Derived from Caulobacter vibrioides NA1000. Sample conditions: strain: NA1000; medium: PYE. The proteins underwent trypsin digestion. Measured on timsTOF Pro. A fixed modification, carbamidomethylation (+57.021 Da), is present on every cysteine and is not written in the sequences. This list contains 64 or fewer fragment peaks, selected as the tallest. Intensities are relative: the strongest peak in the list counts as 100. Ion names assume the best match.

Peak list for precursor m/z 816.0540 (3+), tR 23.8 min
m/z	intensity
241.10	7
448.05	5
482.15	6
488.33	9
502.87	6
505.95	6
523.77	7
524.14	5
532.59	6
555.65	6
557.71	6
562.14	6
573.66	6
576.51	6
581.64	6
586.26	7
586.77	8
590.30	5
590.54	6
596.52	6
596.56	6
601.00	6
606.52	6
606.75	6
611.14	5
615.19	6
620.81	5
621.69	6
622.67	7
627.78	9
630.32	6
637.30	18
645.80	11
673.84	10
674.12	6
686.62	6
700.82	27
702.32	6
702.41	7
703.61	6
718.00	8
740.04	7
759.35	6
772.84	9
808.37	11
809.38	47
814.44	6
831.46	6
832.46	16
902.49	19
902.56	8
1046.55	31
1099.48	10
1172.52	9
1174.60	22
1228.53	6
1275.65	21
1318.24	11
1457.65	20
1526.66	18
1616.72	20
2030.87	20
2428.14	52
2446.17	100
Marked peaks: [(2446.17, "p"), (1046.55, "y11"), (700.82, "b12++"), (1174.60, "y12"), (1275.65, "y13"), (1457.65, "b13"), (2030.87, "b19"), (902.49, "y9"), (1526.66, "b14-H2O"), (808.37, "b15++"), (673.84, "y14++"), (627.78, "b11-H2O++"), (772.84, "b14++"), (586.77, "b10++ iso1"), (586.26, "b10++"), (523.77, "y11++"), (702.41, "y7"), (831.46, "y8")]
Sequences that fit:
1) IETHHGYFDATQGSAENTAVVAK: 90%
Mods: none
Formula: C106H160N30O37
Monoisotopic mass: 2445.1561 Da
Mass error: -6.5 ppm
Bond coverage: 9 of 22
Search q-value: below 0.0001
Precursor neutral mass: 2445.140 Da
Residues whose order the peaks leave open: I1-D9, N17-A19, V20-K23